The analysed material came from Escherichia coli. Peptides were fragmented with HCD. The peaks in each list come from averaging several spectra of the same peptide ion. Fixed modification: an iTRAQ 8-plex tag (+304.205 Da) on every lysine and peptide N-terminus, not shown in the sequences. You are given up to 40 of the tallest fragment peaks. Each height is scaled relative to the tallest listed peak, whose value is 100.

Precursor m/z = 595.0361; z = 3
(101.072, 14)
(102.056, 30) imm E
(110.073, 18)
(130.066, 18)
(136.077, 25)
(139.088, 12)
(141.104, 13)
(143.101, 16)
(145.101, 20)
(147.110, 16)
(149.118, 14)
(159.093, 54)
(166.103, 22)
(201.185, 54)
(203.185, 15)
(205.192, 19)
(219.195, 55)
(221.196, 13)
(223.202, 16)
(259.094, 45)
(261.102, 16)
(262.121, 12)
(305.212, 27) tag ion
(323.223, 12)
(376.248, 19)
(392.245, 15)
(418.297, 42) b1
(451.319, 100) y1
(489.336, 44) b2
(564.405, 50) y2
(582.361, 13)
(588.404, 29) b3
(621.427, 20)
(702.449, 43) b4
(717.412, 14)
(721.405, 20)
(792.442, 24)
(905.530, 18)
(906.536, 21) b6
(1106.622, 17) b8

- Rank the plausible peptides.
  #1 LAVNFGAEILK 99%

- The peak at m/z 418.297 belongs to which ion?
  m/z 418.297, ion b1, the first residue (L), charge 1+.

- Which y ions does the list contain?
  y1 and y2.

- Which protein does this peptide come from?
  Transaldolase A (talA, P0A867), residues 76 to 86.

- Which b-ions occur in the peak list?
  b1, b2, b3, b4, b6 and b8.